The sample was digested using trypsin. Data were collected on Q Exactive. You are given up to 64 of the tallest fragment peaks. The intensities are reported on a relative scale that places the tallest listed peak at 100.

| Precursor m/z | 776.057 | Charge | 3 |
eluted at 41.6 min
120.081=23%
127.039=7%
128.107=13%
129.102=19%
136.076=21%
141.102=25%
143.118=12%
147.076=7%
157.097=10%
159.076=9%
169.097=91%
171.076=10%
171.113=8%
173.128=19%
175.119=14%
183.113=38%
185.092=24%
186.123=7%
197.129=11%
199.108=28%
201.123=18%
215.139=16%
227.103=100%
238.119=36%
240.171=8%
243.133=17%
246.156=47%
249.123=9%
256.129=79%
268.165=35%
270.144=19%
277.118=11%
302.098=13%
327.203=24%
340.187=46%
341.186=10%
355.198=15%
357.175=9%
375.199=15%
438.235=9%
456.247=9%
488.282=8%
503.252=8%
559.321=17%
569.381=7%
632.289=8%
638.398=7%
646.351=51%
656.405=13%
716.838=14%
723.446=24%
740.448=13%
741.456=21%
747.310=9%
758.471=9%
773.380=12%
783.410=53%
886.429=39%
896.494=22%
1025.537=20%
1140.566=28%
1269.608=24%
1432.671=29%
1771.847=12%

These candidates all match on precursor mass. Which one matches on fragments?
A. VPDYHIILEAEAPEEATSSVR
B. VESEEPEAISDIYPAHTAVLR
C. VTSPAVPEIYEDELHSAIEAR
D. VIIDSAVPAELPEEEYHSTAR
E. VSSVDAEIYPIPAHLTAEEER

Answer: C
Matched b and y ions by option: 3 for A, 1 for B, 18 for C, 2 for D and 1 for E.

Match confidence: firm
Peak identities: 136.076 (Imm-Y), 173.128 (a2), 175.119 (y1), 183.113 (b2-18), 201.123 (b2), 238.119 (internal SPA-18), 246.156 (y2), 256.129 (internal SPA), 268.165 (internal PAV), 270.144 (b3-18), 340.187 (internal PEI), 355.198 (internal SPAV), 357.175 (internal TSPA), 375.199 (y3), 438.235 (b5-18), 456.247 (b5), 488.282 (y4), 503.252 (internal PEIY), 559.321 (y5), 632.289 (internal PEIYE), 646.351 (y6), 716.838 (y12(2+)), 773.380 (y13(2+)), 783.410 (y7), 886.429 (y15(2+)), 896.494 (y8), 1025.537 (y9), 1140.566 (y10), 1269.608 (y11), 1432.671 (y12), 1771.847 (y15)